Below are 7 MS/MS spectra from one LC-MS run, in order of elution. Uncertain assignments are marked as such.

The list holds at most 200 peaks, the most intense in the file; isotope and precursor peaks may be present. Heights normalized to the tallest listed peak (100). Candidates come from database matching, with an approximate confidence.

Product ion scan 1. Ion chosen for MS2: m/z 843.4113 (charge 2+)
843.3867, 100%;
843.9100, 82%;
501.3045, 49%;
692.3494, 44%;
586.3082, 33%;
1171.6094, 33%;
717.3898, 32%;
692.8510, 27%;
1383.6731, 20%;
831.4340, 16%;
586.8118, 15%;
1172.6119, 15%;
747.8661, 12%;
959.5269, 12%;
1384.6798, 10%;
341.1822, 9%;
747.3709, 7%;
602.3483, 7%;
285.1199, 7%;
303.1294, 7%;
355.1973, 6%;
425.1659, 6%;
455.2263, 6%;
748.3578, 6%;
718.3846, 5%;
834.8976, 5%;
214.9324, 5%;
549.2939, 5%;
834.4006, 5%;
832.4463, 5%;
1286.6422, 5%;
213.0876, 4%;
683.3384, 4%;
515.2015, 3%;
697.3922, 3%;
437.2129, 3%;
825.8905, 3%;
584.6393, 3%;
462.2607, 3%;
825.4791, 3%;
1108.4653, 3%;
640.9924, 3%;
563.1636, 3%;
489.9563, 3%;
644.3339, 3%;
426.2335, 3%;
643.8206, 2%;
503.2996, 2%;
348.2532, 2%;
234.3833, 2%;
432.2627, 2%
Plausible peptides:
1) SSQPDPDKNPASSK[Lactyl]R (confidence 0.70)
Identified fragments: 213.0876 is int(PD), 285.1199 is b3-H2O, 303.1294 is b3, 341.1822 is int(PDK), 425.1659 is int(PDPD), 455.2263 is int(PDKN), 462.2607 is y3, 515.2015 is b5, 549.2939 is y4, 586.3082 is y10++, 586.8118 is y10++ isotope, 643.8206 is y11++, 683.3384 is y12-H2O++, 692.3494 is y12++, 692.8510 is y12++ isotope, 717.3898 is y6, 747.3709 is y13-H2O++, 747.8661 is y13-NH3++, 831.4340 is y7, 834.4006 is precursor-H2O++, 834.8976 is precursor-H2O++ isotope, 959.5269 is y8, 1171.6094 is y10, 1172.6119 is y10 isotope, 1286.6422 is y11, 1383.6731 is y12, 1384.6798 is y12 isotope

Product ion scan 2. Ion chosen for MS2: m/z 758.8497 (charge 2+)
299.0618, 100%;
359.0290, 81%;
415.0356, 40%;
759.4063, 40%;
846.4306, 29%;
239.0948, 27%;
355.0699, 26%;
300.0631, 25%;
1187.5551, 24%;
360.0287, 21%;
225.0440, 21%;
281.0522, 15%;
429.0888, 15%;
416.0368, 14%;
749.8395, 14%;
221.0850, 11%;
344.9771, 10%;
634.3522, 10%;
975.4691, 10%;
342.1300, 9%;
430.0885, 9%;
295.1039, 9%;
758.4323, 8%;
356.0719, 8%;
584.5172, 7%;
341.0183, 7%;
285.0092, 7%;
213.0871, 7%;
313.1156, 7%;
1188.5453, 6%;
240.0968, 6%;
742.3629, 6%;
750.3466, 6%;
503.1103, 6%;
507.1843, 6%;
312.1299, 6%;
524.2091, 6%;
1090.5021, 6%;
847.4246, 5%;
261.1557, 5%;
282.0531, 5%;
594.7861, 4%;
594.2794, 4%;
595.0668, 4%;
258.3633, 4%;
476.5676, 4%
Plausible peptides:
1) QGGSPDEPDSK[Lactyl]ATR (confidence 0.35)
Identified fragments: 312.1299 is b4-H2O, 313.1156 is b4-NH3, 342.1300 is int(PDE), 524.2091 is b6-H2O, 594.2794 is y10++, 594.7861 is y10++ isotope, 634.3522 is y5, 749.8395 is precursor-H2O++, 750.3466 is precursor-H2O++ isotope, 846.4306 is y7, 975.4691 is y8, 1090.5021 is y9, 1187.5551 is y10

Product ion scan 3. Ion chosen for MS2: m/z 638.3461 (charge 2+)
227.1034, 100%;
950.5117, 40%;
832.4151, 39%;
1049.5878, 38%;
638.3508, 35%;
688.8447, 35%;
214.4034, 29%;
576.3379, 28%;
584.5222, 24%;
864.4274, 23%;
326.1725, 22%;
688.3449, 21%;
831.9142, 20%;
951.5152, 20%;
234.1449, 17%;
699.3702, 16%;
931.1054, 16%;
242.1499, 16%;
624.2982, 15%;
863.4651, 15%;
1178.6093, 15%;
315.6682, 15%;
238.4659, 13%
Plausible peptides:
1) PEVSSK[Lactyl]GATISK (confidence 0.40)
Identified fragments: 227.1034 is b2, 234.1449 is y2, 326.1725 is b3, 576.3379 is y6, 950.5117 is y9, 951.5152 is y9 isotope, 1049.5878 is y10

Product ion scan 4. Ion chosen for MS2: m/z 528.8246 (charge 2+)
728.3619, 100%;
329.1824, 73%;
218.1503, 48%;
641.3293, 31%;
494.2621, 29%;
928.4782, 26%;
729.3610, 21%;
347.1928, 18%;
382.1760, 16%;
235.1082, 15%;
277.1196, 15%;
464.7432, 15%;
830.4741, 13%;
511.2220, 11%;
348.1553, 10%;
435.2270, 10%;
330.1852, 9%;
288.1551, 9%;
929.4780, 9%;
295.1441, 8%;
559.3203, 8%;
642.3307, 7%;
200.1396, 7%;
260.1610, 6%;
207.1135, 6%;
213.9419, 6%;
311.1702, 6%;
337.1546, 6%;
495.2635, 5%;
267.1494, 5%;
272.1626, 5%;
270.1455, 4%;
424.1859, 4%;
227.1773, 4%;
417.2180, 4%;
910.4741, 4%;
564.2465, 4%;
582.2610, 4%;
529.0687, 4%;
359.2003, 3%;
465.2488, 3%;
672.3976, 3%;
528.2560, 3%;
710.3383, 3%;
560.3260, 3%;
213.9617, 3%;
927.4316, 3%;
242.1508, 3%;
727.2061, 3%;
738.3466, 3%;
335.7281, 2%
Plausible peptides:
1) LLTGIK[Lactyl]SPR (confidence 0.40)
Identified fragments: 227.1773 is b2, 359.2003 is y3, 559.3203 is y4, 560.3260 is y4 isotope, 672.3976 is y5, 830.4741 is y7

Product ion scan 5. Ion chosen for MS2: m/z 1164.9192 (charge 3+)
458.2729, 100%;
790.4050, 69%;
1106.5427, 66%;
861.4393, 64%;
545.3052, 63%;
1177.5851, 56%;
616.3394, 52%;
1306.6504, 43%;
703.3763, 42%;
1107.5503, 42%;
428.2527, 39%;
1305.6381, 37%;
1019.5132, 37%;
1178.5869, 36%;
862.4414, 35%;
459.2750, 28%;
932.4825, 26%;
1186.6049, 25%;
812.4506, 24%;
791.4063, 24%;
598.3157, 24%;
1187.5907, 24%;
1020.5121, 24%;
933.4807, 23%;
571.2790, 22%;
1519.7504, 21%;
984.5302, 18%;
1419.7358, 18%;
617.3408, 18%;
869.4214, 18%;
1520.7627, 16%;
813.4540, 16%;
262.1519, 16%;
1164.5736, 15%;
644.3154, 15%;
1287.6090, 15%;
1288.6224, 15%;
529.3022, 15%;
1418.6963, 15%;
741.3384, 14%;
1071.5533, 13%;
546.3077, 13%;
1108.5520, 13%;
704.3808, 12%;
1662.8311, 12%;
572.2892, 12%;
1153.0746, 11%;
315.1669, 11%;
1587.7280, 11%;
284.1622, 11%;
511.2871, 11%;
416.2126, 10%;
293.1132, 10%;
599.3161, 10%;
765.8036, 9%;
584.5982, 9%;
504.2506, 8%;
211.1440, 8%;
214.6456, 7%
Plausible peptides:
1) INK[Lactyl]TSPVTASDPAGPSYAAATLQASSAASSASPVSR at M+2 (confidence 0.90)
Share of listed intensity explained: 85%
Identified fragments: 262.1519 is y2, 284.1622 is int(SPV), 315.1669 is int(NK[Lactyl]), 416.2126 is int(NK[Lactyl]T), 428.2527 is b3, 458.2729 is y4, 459.2750 is y4 isotope, 511.2871 is b4-H2O, 529.3022 is b4, 545.3052 is y5, 546.3077 is y5 isotope, 598.3157 is b5-H2O, 599.3161 is b5-H2O isotope, 616.3394 is b5, 617.3408 is b5 isotope, 644.3154 is y14-H2O++, 703.3763 is y7, 704.3808 is y7 isotope, 790.4050 is y8, 791.4063 is y8 isotope, 812.4506 is b7, 813.4540 is b7 isotope, 861.4393 is y9, 862.4414 is y9 isotope, 932.4825 is y10, 933.4807 is y10 isotope, 984.5302 is b9, 1019.5132 is y11, 1020.5121 is y11 isotope, 1071.5533 is b10, 1106.5427 is y12, 1107.5503 is y12 isotope, 1108.5520 is y12 2nd isotope, 1153.0746 is y25++, 1177.5851 is y13, 1178.5869 is y13 isotope, 1186.6049 is b11, 1288.6224 is y14-NH3, 1305.6381 is y14, 1306.6504 is b27-H2O++, 1519.7504 is y16, 1520.7627 is y16 isotope

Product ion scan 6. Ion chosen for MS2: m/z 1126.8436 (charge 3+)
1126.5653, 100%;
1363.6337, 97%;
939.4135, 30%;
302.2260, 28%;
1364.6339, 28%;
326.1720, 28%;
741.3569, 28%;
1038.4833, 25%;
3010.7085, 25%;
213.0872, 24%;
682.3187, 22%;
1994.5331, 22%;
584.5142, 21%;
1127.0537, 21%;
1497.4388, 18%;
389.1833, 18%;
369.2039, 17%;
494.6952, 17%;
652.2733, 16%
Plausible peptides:
1) QSVDGK[Lactyl]APLATGEDDDDEVPDLVENFDEASK at M+1 (confidence 0.40)
Identified fragments: 213.0872 is int(PD), 326.1720 is int(EVP), 682.3187 is y12++, 939.4135 is y8, 1038.4833 is y9, 1363.6337 is y12, 1364.6339 is y12 isotope

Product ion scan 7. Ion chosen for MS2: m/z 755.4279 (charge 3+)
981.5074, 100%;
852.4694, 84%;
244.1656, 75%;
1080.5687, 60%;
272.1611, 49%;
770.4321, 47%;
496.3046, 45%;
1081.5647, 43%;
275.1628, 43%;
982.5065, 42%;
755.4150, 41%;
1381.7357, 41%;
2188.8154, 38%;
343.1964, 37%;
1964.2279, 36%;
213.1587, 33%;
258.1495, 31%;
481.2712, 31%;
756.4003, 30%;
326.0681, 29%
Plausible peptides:
1) K[Lactyl]AANVTLLTSLVEGEAVHLAR (confidence 0.40)
Identified fragments: 213.1587 is int(LV), 244.1656 is a2, 272.1611 is b2, 343.1964 is b3, 496.3046 is y4, 770.4321 is b7, 852.4694 is y8, 981.5074 is y9, 982.5065 is y9 isotope, 1080.5687 is y10, 1081.5647 is y10 isotope, 1381.7357 is y13

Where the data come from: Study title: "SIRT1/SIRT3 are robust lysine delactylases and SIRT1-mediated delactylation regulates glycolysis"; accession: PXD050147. The sample was taken from Homo sapiens. Sample conditions: strain: HepG2; material: cells; health: hepatoblastoma; genotype: SIRT1 knockout; extract: lysine lactylation peptide enrichment (pan anti-Kla). Enzyme used for proteolysis: trypsin. Instrument used: Q Exactive HF. Fragmentation used: HCD.